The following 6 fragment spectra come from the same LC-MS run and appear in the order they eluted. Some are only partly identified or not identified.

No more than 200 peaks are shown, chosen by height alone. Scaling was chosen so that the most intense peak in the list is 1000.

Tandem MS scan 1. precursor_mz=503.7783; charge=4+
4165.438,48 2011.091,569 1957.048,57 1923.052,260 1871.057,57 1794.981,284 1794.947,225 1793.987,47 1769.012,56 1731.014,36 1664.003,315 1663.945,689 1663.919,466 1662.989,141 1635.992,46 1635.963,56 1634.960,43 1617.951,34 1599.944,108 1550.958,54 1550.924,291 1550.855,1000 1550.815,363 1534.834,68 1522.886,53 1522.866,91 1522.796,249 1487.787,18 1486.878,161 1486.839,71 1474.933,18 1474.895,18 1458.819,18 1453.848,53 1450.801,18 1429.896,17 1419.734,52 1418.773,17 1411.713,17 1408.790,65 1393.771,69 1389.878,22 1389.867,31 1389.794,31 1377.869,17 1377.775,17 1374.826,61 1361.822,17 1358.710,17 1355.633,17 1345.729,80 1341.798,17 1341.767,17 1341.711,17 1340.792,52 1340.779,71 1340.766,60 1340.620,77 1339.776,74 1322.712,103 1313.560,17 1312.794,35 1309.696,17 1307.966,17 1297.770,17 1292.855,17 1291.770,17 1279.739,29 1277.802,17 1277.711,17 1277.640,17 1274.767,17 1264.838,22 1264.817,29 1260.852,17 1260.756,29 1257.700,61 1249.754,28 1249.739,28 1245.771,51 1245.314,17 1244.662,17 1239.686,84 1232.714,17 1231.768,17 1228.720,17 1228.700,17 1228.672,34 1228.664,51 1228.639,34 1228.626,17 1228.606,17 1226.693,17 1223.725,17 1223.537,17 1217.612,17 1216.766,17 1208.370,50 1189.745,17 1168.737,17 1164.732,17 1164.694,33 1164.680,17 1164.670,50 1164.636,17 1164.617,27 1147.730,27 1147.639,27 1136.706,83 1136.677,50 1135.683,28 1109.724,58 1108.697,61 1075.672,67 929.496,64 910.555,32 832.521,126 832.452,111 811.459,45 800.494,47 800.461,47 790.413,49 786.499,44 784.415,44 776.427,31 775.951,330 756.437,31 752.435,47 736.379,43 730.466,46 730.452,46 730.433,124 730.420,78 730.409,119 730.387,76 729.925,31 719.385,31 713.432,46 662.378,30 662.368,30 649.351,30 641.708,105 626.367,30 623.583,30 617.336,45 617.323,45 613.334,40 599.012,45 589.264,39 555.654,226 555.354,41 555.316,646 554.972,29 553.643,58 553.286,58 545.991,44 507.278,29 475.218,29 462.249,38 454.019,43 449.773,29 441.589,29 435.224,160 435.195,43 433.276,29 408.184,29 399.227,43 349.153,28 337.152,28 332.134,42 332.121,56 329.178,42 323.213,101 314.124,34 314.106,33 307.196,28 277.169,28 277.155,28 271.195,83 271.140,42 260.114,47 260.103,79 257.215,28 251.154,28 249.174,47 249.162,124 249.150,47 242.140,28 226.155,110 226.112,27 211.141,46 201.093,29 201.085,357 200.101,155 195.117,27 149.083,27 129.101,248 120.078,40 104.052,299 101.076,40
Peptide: PPKPVSKM[+15.9949]RMATPLLMQA
Est. probability: 0.45
Lower-ranked matches: PPKPVSKMRM[+15.9949]ATPLLMQA (0.35)
Same sequence; the site is what is uncertain.
Source protein: HLA class II histocompatibility antigen gamma chain (CD74, P04233)
Fragment assignments for the leading candidate: 349.153: y3; 462.249: y4; 195.117: b2; 323.213: b3; 1239.686: b11; 719.385: b13^2; 1550.855: b14; 775.951: b14^2; 1663.945: b15; 832.452: b15^2; 555.316: b15^3; 1794.981: b16; 599.012: b16^3; 1923.052: b17; 641.708: b17^3; 200.101: y2-18; 201.085: y2-17; 332.121: y3-17; 1322.712: b12-18; 662.368: b12-17^2; 1419.734: b13-18; 1486.878: b14-64; 1599.944: b15-64; 1731.014: b16-64; 1522.866: a14; 1635.963: a15; 104.052: imm M; 555.654: b15^3 iso1

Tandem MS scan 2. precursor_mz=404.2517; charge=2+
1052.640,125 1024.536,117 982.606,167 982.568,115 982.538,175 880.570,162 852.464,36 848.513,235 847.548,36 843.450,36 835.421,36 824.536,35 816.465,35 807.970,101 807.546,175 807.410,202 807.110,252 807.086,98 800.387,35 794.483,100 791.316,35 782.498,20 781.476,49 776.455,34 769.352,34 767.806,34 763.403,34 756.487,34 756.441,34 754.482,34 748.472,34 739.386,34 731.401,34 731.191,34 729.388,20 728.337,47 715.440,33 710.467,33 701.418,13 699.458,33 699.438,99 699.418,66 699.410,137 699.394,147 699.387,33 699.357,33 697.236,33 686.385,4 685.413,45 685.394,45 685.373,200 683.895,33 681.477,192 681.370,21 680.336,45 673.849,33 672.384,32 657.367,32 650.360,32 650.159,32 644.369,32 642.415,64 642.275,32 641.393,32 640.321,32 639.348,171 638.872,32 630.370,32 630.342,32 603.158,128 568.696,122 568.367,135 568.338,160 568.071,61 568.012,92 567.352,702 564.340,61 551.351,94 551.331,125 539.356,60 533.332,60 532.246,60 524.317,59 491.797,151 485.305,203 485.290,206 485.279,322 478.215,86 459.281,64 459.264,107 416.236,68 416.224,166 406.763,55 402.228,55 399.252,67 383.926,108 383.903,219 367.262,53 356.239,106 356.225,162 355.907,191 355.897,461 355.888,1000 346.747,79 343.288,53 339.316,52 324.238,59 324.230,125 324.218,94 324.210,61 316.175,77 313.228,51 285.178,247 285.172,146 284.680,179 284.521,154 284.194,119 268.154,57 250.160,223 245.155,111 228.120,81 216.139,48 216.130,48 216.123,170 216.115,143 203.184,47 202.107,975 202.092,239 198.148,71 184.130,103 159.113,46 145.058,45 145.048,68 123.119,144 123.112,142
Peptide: unassigned

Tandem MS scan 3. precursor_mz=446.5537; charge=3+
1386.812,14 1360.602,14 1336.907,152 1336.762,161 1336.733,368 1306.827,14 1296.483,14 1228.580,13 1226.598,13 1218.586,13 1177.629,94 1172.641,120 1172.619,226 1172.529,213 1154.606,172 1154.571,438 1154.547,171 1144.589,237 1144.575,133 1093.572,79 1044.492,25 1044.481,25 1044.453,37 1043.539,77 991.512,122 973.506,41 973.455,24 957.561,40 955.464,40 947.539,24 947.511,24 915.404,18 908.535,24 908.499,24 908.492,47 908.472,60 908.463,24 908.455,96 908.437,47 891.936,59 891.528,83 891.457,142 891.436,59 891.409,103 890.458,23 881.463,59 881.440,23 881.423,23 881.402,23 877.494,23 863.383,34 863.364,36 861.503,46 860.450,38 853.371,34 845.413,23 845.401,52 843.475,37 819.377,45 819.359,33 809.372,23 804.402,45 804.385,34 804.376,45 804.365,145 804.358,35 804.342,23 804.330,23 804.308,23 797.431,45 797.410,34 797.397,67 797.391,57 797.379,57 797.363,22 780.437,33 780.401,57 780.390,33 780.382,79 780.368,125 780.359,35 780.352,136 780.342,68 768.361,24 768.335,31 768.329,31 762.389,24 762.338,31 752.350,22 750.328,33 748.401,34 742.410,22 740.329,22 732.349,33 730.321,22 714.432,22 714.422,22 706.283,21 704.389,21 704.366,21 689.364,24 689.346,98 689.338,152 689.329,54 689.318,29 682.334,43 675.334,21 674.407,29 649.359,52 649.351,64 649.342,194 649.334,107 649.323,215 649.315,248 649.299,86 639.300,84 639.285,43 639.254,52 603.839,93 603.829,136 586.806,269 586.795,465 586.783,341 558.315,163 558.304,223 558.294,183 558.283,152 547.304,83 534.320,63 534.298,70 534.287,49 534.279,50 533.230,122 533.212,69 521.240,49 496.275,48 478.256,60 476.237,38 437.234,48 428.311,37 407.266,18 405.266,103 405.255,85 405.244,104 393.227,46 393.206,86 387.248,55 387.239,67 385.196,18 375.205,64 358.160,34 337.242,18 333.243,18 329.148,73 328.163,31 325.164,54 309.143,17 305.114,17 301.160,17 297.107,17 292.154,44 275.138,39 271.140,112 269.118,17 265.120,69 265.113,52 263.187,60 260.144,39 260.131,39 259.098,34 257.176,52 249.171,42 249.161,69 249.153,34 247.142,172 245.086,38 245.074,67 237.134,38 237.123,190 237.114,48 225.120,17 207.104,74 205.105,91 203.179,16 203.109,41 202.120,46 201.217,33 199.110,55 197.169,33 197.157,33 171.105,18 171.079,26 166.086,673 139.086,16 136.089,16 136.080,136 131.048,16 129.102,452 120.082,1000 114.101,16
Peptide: KYLEDMKTYF
Est. probability: 0.98
PTMs: none
Elemental formula: C63H92N12O18S
Mass error: +1.5 ppm
Intensity explained: 28%
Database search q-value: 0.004
Source protein: Serpin B10 (SERPINB10, P48595)
Fragment assignments: 166.086: y1; 329.148: y2; 558.294: y4; 689.329: y5; 804.365: y6; 292.154: b2; 405.255: b3; 534.287: b4; 649.323: b5; 325.164: b5^2; 780.352: b6; 908.455: b7; 1172.529: b9; 586.783: b9^2; 271.140: y4-17^2; 915.404: y7-18; 275.138: b2-17; 387.239: b3-18; 762.338: b6-18; 890.458: b7-18; 891.436: b7-17; 991.512: b8-18; 1154.547: b9-18; 1144.575: a9; 358.160: int. LED; 375.205: int. KTY-18; 393.206: int. KTY; 120.082: imm F

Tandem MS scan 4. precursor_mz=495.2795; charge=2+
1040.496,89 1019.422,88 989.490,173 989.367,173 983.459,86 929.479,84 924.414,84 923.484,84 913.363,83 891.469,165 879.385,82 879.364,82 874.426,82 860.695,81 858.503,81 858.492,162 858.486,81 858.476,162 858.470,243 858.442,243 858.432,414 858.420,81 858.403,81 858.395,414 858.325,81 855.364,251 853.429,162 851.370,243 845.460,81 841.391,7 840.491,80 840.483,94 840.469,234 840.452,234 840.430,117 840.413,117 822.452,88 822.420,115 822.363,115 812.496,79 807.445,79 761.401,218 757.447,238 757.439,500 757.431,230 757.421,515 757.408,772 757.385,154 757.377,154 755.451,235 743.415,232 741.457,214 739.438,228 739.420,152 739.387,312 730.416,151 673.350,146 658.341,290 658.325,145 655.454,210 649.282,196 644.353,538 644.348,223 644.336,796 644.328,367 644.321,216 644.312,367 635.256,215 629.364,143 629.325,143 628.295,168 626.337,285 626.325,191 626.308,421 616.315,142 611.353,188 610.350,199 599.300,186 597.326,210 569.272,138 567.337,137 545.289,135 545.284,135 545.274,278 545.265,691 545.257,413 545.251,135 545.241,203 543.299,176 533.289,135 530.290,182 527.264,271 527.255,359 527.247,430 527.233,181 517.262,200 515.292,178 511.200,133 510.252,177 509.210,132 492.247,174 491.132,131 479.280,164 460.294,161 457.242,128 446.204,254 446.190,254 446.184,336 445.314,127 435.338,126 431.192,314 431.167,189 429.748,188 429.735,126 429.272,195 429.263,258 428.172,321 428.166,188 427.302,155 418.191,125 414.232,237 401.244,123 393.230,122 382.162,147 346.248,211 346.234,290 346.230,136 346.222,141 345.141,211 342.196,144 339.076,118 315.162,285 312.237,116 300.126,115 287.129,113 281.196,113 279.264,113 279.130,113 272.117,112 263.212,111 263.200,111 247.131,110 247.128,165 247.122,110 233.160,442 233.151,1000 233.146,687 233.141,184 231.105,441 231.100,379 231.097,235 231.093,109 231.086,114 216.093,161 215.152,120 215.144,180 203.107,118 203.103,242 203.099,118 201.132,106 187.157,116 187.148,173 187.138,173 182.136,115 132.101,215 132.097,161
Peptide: TESQVVITL
Est. probability: 0.90
PTMs: none
Elemental formula: C43H76N10O16
Mass error: +0.4 ppm
Intensity explained: 22%
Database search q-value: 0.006
Source protein: Protein SGT1 homolog (SUGT1, Q9Y2Z0)
Fragment assignments: 132.101: y1; 233.151: y2; 346.234: y3; 231.097: b2; 446.190: b4; 545.257: b5; 644.328: b6; 757.408: b7; 858.470: b8; 215.144: y2-18; 427.302: y4-18; 741.457: y7-18; 300.126: b3-18; 428.172: b4-18; 527.247: b5-18; 626.308: b6-18; 739.387: b7-18; 840.452: b8-18; 203.103: a2; 418.191: a4; 517.262: a5; 315.162: int. SQV; 345.141: int. ESQ; 414.232: int. SQVV

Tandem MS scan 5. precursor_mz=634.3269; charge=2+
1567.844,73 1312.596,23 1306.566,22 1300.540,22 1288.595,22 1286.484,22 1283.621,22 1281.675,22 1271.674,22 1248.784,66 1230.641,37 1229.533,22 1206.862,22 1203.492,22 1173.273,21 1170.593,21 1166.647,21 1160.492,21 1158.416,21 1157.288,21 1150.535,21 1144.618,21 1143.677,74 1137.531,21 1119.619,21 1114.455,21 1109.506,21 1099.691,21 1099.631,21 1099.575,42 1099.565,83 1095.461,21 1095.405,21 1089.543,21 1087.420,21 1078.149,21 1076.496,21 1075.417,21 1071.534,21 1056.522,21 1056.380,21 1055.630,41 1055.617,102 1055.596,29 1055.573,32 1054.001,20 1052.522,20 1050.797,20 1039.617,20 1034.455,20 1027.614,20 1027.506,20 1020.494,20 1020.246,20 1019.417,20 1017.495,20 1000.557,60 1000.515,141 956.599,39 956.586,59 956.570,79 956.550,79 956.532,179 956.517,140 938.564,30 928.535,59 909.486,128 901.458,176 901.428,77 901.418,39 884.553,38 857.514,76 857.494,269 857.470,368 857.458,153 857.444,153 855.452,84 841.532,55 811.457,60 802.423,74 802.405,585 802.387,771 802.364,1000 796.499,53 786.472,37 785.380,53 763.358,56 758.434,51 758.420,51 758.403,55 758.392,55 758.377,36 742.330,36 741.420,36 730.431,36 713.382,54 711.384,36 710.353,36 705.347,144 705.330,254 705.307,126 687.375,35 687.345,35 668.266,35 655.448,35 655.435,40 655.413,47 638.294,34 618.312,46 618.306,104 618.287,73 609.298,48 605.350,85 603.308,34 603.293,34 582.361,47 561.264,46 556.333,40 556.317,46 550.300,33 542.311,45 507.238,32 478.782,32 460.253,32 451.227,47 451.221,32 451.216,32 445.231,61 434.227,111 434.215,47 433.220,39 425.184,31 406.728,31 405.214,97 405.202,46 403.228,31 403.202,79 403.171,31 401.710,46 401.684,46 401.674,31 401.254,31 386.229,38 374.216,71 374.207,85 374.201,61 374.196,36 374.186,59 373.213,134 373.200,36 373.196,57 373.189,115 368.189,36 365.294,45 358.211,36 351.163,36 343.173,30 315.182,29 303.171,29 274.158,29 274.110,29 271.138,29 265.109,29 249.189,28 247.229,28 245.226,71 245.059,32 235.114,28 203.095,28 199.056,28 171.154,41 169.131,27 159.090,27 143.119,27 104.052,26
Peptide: not identified

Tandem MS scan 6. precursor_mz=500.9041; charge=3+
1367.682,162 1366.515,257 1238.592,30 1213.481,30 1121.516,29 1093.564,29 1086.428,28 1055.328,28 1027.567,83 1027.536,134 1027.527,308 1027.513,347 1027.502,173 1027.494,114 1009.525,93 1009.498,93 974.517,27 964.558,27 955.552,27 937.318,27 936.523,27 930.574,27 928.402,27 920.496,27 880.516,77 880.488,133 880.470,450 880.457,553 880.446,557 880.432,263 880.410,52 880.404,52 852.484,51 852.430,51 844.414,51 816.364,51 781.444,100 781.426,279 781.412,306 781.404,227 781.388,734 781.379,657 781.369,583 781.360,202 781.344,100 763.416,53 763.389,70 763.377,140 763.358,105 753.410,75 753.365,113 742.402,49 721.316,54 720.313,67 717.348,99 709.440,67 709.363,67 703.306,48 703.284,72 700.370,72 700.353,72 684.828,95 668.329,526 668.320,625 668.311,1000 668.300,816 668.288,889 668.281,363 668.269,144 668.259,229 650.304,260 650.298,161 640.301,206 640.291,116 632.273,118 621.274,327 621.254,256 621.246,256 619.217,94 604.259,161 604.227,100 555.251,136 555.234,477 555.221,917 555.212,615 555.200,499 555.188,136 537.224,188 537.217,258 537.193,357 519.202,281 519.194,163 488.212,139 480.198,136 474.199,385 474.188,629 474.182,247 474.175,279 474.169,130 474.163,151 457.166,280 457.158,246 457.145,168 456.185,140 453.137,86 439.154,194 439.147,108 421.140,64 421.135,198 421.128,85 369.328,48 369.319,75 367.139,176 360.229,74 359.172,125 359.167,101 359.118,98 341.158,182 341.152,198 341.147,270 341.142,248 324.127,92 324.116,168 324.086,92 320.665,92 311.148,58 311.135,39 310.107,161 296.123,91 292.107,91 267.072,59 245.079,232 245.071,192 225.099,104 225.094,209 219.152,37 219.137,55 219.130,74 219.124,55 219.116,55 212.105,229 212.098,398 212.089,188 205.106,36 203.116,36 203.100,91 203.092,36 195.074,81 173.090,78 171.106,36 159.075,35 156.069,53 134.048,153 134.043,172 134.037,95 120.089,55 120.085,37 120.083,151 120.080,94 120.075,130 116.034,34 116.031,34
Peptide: DHGSTGILVFPNED
Est. probability: 0.99
PTMs: none
Elemental formula: C65H97N17O24
Mass error: +0.8 ppm
Intensity explained: 24%
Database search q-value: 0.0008
Source protein: Legumain (LGMN, Q99538)
Fragment assignments: 134.043: y1; 474.182: y4; 621.254: y5; 720.313: y6; 310.107: b3; 555.212: b6; 668.300: b7; 781.388: b8; 880.457: b9; 1027.527: b10; 1238.592: b12; 1367.682: b13; 116.034: y1-18; 245.079: y2-18; 359.118: y3-18; 456.185: y4-18; 457.158: y4-17; 604.227: y5-17; 703.284: y6-17; 816.364: y7-17; 684.828: y13-17^2; 292.107: b3-18; 480.198: b5-18; 537.217: b6-18; 650.298: b7-18; 763.377: b8-18; 1009.498: b10-18; 225.099: a2; 640.301: a7; 341.147: int. PNE; 359.172: int. FPN; 360.229: int. LVF; 488.212: int. FPNE; 120.080: imm F; 721.316: y6 iso1

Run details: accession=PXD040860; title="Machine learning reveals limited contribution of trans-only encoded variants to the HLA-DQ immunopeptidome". The sample derives from Homo sapiens. Experimental condition: run type: fraction series; strain: IHW09075; material: HLA-homozygous B lymphoblastoid cells; medium: RPMI with 15% fetal bovine serum and sodium pyruvate; extract: HLA-DQ-bound peptides (SPVL3 antibody affinity eluate); fraction: RP-HPLC fraction 22. The peptides went into the measurement without being digested by a protease. Tandem mass spectra were obtained on TripleTOF 5600.